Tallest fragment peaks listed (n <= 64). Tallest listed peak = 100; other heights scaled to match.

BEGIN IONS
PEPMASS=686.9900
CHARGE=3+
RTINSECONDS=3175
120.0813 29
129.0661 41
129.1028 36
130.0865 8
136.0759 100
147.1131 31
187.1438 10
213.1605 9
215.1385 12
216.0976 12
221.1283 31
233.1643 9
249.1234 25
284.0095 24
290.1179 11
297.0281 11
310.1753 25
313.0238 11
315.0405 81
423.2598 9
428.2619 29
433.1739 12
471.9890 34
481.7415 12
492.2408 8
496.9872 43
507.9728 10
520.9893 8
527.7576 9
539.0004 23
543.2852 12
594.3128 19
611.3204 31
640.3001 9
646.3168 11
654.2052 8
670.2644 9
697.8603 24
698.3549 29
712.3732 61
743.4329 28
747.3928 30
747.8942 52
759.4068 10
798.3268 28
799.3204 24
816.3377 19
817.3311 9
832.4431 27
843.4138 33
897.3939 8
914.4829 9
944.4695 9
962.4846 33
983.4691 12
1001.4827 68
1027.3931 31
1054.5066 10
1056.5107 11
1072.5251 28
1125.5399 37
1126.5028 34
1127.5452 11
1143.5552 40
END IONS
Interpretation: GAEDDLNTVAAGTMTGMLYK as its M+1 isotope, probability 90%
Modified residues: none | Matched intensity: 46% | Backbone bonds with an ion: 12 of 19
Fragment matches:
b2+	129.0661
y1-H2O+	129.1028
y1-NH3+	130.0865
immonium Y	136.0759
y1+	147.1131
internal-NT	216.0976
internal-GTM	290.1179
y2+	310.1753
y3+	423.2598
y9-H2O++	492.2408
y10-H2O++	527.7576
y5+	611.3204
y6+	712.3732
b8-H2O+	798.3268
b8-NH3+	799.3204
b8+	816.3377
y7+	843.4138
b9-H2O+	897.3939
y8+	944.4695
y9-H2O+	983.4691
y9+	1001.4827
y10-H2O+	1054.5066
y10+	1072.5251
y11-H2O+	1125.5399
y11+	1143.5552

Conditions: Source species: Homo sapiens. Proteins were digested with trypsin. Ions fragmented via HCD.